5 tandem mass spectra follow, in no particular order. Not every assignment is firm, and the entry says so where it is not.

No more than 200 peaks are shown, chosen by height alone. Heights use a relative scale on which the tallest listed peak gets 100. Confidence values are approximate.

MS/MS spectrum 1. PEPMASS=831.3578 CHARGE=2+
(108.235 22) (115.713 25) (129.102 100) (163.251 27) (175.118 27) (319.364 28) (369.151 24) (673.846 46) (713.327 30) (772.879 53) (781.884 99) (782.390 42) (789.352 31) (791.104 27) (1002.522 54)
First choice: no peptide assigned

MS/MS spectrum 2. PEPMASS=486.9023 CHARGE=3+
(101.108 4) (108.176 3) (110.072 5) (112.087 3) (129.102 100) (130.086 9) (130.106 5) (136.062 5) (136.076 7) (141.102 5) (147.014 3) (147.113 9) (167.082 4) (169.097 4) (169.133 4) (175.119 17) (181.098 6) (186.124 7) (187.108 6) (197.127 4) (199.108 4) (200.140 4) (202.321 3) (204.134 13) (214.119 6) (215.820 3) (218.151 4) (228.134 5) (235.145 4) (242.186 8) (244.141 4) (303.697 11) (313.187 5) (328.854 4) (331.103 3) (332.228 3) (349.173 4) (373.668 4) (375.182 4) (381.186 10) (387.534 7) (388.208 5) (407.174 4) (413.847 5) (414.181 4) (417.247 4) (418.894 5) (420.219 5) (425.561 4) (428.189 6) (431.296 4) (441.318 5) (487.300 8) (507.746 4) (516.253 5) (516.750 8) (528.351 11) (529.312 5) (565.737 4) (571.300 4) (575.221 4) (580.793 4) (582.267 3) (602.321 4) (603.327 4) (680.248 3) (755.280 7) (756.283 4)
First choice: not identified

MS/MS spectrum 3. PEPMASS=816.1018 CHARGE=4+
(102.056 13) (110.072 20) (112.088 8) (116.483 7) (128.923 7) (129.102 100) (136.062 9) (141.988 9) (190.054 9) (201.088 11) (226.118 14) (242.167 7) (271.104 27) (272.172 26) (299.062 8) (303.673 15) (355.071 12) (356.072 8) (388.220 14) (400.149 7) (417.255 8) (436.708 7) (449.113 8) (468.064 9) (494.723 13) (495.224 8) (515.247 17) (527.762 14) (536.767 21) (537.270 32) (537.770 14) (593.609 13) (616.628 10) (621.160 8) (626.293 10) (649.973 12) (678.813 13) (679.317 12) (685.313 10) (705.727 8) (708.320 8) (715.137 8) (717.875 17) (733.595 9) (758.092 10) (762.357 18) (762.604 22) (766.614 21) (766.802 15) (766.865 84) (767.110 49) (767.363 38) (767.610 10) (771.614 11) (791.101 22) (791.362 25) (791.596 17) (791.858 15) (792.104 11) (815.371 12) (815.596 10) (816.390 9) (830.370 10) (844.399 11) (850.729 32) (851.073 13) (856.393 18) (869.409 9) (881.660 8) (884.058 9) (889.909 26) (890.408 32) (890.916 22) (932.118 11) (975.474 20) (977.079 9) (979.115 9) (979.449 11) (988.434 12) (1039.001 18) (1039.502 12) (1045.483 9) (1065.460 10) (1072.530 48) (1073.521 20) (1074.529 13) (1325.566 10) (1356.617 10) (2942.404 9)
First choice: unassigned

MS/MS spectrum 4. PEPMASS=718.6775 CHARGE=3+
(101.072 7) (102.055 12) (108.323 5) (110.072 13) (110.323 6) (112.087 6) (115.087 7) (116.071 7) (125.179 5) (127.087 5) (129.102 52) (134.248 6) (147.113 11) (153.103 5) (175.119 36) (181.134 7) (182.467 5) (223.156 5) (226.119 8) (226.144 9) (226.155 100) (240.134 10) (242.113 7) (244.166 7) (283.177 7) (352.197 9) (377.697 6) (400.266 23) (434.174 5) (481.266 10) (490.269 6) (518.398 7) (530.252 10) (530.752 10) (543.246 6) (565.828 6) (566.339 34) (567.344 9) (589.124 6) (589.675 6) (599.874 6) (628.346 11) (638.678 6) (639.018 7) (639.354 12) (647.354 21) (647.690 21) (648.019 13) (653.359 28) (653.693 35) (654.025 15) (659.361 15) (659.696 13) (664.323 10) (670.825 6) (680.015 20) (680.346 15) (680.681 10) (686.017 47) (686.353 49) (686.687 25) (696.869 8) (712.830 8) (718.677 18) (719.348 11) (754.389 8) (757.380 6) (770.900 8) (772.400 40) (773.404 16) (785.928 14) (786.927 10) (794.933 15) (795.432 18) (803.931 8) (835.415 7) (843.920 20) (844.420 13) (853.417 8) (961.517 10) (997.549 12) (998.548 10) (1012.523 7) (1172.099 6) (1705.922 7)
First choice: not identified

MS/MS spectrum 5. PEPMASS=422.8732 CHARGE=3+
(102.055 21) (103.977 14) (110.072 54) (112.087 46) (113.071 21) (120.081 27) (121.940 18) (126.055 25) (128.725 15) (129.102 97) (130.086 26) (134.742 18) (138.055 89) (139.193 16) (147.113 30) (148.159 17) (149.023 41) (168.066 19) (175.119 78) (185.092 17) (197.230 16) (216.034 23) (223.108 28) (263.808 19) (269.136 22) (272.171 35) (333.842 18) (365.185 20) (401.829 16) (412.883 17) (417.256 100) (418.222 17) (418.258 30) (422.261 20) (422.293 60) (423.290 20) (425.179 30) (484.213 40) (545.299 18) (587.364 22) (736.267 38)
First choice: none found

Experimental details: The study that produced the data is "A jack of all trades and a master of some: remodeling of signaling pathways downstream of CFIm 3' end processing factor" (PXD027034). The origin of the sample is Homo sapiens. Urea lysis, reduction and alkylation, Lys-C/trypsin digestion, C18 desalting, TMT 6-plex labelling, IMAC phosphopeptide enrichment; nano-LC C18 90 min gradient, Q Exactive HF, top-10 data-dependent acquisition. Instrument for these spectra: Q Exactive HF.